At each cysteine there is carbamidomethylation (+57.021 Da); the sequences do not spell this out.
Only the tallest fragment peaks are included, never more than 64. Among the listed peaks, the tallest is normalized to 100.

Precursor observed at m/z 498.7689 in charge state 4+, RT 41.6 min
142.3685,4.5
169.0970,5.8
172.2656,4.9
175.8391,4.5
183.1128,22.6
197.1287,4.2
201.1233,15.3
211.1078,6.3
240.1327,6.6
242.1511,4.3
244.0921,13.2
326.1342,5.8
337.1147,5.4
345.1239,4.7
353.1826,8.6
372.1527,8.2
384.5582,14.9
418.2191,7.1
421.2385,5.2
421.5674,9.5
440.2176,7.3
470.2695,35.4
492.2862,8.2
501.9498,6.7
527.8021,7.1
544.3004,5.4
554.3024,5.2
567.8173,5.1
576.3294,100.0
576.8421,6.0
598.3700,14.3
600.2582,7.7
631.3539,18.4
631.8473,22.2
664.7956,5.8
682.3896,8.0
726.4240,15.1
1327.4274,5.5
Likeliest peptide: EVDQQLQPAEKQKPTPR (90%)
PTMs: none
Chemical formula: C85H142N26O29
Theoretical neutral mass: 1991.0436 Da
Error: +1.4 ppm
Bonds covered: 7 of 16
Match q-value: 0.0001
Protein's organism: Trypanosoma cruzi
Residues the ladder does not order: E1-Q5, L6-Q7, E10-K11, P14-R17
Fragment matches:
169.10  int. PA
201.12  a2
211.11  b2-18
242.15  int. QL
244.09  int. DQ
326.13  b3-18
372.15  int. DQQ
384.56  y10^3
470.27  y4
492.29  y8^2
527.80  y9^2
567.82  y10-17^2
576.33  y10^2
598.37  y5
600.26  b5
631.35  y11-18^2
631.85  y11-17^2
682.39  int. PAEKQK
726.42  y6

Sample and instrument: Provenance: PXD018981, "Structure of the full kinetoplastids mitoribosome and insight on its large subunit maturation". The study's record names Leishmania tarentolae and Trypanosoma cruzi cruzi. The protease used was trypsin. The instrument was Q Exactive.